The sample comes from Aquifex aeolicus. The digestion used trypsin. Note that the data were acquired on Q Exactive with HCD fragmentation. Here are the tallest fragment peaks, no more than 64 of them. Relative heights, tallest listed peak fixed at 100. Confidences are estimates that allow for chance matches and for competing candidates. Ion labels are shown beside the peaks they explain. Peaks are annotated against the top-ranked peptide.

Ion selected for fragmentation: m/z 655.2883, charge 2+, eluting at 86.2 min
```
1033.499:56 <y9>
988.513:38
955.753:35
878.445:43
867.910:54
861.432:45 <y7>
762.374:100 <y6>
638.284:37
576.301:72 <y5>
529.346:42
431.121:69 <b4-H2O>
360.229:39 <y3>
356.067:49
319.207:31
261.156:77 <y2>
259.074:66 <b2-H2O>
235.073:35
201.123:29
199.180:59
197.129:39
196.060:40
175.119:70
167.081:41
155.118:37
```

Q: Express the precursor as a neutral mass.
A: 1308.562 Da, from (m/z − 1.00728) × 2.

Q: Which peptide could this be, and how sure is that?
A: EM[Oxidation]GDVWSEVNK (prob. 99%)

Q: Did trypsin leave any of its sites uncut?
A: No missed cleavages.